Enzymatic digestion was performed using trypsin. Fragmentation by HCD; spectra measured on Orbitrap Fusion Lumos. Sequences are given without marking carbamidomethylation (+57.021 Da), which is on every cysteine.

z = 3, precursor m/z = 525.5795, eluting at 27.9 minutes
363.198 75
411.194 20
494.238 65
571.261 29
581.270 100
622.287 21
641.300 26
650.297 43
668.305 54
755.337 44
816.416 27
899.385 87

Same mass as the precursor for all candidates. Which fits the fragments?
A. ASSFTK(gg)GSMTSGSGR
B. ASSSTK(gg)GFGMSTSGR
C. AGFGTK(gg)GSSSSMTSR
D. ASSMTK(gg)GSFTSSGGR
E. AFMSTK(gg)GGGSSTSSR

AGFGTK(gg)GSSSSMTSR, candidate C. The matched b and y ions number 0 for A, 0 for B, 8 for C, 0 for D and 0 for E.

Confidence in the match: 99%
Peak labels: {"363.20": "y3", "494.24": "y4", "571.26": "y10(2+)", "581.27": "y5", "641.30": "y12-H2O(2+)", "650.30": "y12(2+)", "668.31": "y6", "755.34": "y7", "899.39": "y9"}